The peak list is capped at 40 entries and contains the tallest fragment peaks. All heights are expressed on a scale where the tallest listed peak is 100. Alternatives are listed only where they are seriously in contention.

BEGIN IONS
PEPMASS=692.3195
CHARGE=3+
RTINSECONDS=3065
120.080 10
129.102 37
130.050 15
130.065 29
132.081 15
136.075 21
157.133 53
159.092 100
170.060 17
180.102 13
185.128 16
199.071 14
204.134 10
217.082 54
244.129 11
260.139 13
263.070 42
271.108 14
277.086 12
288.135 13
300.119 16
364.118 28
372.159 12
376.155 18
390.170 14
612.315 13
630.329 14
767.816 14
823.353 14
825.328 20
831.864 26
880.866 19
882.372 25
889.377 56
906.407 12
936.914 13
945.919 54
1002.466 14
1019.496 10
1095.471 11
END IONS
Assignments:
mz,ion
120.080,imm F
129.102,y1-H2O
136.075,imm Y
157.133,a2
185.128,b2
204.134,y2
823.353,y13-NH3++
831.864,y13++
880.866,y14-NH3++
889.377,y14++
936.914,y15-H2O++
945.919,y15++
1002.466,y16++
Candidate peptides: {"ALIDNLNENSFLYYYGK with a calcium ion in place of two protons (+37.947 Da); the site is not settled": "outside chance"}

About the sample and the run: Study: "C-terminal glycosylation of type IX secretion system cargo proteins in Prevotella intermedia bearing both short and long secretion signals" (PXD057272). The origin of the sample is Prevotella intermedia ATCC 25611 = DSM 20706. Conditions of this sample: strain: ATCC 25611; medium: brain-heart infusion and tryptic soy broth with hemin, vitamin K and cysteine; time: 24 h growth. Protease used: trypsin. MS used: Orbitrap Fusion Lumos.